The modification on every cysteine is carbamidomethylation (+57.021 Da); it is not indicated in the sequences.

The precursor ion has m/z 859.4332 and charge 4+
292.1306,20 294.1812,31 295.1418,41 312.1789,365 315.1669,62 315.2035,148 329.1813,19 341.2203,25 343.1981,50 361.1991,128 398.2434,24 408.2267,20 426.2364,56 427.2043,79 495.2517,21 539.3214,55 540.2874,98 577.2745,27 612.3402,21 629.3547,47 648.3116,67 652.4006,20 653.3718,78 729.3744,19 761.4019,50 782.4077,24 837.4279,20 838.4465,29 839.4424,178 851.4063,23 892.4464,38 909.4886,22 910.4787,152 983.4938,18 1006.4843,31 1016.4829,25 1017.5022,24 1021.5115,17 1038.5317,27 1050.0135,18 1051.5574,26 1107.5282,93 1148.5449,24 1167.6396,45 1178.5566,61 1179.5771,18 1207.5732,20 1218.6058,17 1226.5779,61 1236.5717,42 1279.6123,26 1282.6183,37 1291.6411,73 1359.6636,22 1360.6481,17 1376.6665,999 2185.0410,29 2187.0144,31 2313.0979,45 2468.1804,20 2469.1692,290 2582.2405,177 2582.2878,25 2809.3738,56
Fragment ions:
312.1789 y2 +HR
427.2043 y3 +N[Deamidated]
540.2874 y4 +I
653.3718 y5 +I
782.4077 y6 +E
839.4424 y7 +G
910.4787 y8 +A
1038.5317 y9 +Q
1359.6636 y12 +ASY
2185.0410 y20
2313.0979 y21 +Q
2469.1692 y23 +GV
2582.2405 y24 +I
1291.6411 y24(2+)
2809.3738 y26 +NI
315.1669 b3 +SIN
1021.5115 y9-NH3
1148.5449 y21-NH3(2+)
1226.5779 y23-NH3(2+)
1282.6183 y24-H2O(2+)
495.2517 b5-H2O
292.1306 internal-YQ
329.1813 internal-TIN
341.2203 internal-INI
398.2434 internal-NIIG
426.2364 internal-INPT
539.3214 internal-PTINI
652.4006 internal-PTINII
Hits: {"SINPTINIIGVQSENVHGMAASYQAGEIIN[Deamidated]HR": "90%"}
Modified residues: deamidation on N30 | Molecular formula: C147H236N44O49S | Monoisotopic mass: 3433.7049 Da | Precursor error: -0.3 ppm | Matched intensity: 48% | Backbone bonds with an ion: 15 of 31 | Protein match: L-threonine dehydratase catabolic TdcB (tdcB, A0A7H8UFS6) | Residues: 198-229 | Species: Enterobacter cloacae | Precursor neutral mass: 3433.704 Da | Residues whose order the peaks leave open: S1-N3, P4-I6, N7-I8, G10-V11, S13-A20, A21-Y23, H31-R32

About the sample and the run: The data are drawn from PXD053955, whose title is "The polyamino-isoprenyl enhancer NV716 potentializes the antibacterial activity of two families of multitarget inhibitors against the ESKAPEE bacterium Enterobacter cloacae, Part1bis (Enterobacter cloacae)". The biological material was derived from Enterobacter cloacae. Sample conditions: strain: ATCC 23355; material: cell lysate; extract: streptavidin enrichment of click-labelled proteins. Protease used: trypsin. Instrument used: Q Exactive Plus. Charge deconvolution was applied to those fragments whose charge was readable.